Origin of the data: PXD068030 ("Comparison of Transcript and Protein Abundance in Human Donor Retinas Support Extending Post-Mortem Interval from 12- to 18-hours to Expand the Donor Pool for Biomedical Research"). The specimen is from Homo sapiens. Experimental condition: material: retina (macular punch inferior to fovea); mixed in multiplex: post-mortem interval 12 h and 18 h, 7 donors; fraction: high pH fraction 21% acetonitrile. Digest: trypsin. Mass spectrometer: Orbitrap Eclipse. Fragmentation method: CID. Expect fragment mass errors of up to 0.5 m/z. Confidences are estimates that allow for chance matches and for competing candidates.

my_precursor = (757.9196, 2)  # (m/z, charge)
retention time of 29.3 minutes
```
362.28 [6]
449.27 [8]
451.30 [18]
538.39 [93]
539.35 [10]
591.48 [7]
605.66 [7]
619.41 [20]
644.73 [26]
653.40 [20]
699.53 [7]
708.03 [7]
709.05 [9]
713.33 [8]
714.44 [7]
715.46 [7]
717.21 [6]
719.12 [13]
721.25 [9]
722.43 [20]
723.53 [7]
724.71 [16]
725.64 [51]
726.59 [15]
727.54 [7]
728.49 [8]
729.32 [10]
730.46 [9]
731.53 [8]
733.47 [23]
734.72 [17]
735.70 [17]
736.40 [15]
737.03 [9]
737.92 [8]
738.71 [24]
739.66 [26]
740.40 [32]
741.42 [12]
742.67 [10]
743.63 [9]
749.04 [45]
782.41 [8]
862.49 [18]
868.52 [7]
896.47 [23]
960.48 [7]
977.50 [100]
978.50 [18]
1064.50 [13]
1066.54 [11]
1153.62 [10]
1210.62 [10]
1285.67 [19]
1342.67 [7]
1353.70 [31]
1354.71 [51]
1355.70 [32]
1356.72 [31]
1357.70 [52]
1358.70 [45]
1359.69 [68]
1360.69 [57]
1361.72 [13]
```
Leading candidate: [TMTpro]-GSGINEDSK[TMTpro] (very strong)
Elemental formula: C51[13C]14H109N13[15N]4O23
Intensity explained: 35%
Bonds covered: 7 of 8
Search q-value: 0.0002
Organism: Homo sapiens
Labelled peaks: 451.30 y1, 538.39 y2, 653.40 y3, 782.41 y4, 896.47 y5, 1066.54 y7, 1153.62 y8, 362.28 b1, 449.27 b2, 619.41 b4, 733.47 b5, 862.49 b6, 977.50 b7, 1064.50 b8, 960.48 b7-NH3, 591.48 a4, 749.04 p-H2O^2, 539.35 y2 isotope, 978.50 b7 isotope